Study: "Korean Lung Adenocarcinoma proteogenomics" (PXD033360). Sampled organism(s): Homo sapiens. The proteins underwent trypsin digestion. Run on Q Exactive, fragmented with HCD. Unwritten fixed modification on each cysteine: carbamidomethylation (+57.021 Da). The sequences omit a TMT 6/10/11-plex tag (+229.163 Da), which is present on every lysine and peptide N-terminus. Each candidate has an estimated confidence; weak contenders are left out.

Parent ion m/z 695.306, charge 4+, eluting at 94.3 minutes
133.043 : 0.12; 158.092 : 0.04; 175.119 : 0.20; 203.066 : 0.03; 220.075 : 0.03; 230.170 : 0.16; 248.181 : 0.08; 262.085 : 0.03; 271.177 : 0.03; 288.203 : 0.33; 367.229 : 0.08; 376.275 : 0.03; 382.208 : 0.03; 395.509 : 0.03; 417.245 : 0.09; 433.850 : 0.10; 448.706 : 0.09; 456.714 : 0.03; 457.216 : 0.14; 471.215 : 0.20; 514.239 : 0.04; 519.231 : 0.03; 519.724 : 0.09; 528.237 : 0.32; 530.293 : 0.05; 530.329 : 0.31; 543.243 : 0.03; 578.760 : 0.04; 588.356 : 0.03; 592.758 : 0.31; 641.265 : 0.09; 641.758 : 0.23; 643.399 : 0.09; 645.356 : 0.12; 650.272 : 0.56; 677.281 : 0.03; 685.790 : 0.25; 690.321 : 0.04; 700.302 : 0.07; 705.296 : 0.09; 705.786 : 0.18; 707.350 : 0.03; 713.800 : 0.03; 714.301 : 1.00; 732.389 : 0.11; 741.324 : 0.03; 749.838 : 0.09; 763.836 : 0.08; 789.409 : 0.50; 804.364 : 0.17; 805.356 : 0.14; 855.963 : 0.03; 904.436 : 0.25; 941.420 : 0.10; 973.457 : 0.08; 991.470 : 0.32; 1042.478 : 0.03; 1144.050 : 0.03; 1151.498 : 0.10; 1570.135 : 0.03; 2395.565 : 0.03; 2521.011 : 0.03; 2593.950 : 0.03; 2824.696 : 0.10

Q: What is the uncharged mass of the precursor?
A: The value is 2777.195 Da, the product of (m/z − 1.00728) and 4.

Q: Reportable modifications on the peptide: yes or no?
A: No, nothing to report.

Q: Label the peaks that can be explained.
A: y1+ = 175.119 | y2+ = 288.203 | y3+ = 417.245 | y4+ = 530.329 | y5+ = 645.356 | y6+ = 732.389 | y7+ = 789.409 | y8+ = 904.436 | y9+ = 991.470 | y10+ = 1151.498 | b1+ = 367.229 | b2+ = 530.293 | b3+ = 690.321 | b4+ = 804.364 | b5+ = 941.420 | b5++ = 471.215 | b6++ = 528.237 | b7++ = 592.758 | b7+++ = 395.509 | b8++ = 650.272 | b8+++ = 433.850 | b9++ = 685.790 | b10++ = 714.301 | b11++ = 763.836 | b12+++ = 543.243 | y1-NH3+ = 158.092 | y2-NH3+ = 271.177 | y9-H2O+ = 973.457 | b6-H2O++ = 519.231 | b6-NH3++ = 519.724 | b8-H2O++ = 641.265 | b8-NH3++ = 641.758 | b9-NH3++ = 677.281 | b10-H2O++ = 705.296 | b10-NH3++ = 705.786 | b12-H2O++ = 805.356 | int. SD = 203.066 | int. TC = 262.085 | imm. C(cam) = 133.043 | cleaved tag = 230.170

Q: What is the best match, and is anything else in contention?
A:
1) HYCNHNEDAGVTCSDGSDLELR (0.99)

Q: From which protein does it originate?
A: Scavenger receptor cysteine-rich type 1 protein M130 (CD163, Q86VB7), residues 353 to 374.

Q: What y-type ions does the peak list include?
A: y1, y2, y3, y4, y5, y6, y7, y8, y9 and y10.

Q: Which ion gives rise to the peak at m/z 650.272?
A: The annotation at m/z 650.272 is b8++, which stands for the first 8 residues (HYCNHNED), charge 2+.